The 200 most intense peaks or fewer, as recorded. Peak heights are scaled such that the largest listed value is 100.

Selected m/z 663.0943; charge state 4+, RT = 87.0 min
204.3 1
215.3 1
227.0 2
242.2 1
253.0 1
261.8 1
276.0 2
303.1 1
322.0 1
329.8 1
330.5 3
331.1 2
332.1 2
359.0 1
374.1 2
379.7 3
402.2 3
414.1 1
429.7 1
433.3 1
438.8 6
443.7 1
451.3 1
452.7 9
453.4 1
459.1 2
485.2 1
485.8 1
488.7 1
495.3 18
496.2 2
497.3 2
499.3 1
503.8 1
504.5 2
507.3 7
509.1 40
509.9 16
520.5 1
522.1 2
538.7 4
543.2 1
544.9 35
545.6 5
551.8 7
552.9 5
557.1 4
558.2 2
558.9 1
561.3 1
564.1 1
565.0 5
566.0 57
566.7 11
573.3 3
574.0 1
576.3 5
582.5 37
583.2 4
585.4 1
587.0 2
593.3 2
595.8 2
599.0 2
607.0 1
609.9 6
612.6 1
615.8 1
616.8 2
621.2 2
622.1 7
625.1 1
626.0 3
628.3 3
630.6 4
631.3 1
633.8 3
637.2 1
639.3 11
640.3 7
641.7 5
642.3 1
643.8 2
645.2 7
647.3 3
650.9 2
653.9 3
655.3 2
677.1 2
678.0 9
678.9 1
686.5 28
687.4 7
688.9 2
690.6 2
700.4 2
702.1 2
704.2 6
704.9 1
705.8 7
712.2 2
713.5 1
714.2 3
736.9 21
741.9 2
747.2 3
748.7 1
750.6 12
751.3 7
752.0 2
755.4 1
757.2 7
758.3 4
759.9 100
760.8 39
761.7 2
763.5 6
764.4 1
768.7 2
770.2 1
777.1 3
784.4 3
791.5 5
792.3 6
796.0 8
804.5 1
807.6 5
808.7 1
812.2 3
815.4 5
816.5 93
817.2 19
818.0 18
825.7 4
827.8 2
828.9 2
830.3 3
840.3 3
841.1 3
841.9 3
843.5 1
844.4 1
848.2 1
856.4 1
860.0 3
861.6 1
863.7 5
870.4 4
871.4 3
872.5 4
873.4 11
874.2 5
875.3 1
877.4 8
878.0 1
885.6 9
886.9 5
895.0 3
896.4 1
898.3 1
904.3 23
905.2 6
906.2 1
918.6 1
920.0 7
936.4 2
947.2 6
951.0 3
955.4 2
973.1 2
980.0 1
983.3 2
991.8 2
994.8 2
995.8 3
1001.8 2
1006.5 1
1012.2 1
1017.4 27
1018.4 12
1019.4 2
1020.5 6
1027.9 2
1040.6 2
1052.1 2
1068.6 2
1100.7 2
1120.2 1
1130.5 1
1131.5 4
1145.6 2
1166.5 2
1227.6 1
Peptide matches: {"FDHPFLFIIFEEHTQSPIFVGK with an M+1 precursor": "probable"}
Mods: none
Elemental formula: C130H182N28O32
Residues the ladder does not order: F1-H3, P4-F7, E11-K22
Peak labels:
b7(2+)	452.7
b8(2+)	509.1
y14(3+)	544.9
b9(2+)	566.0
y15(3+)	582.5
b10(2+)	639.3
y12(2+)	686.5
y19(3+)	750.6
y13(2+)	759.9
y14(2+)	816.5
y15(2+)	873.4
b7	904.3
b7+i	905.2
b8	1017.4
b8+i	1018.4

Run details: The protein sample was treated with trypsin for digestion. Dissociation method: CID. Fragment m/z values are accurate only to about 0.5.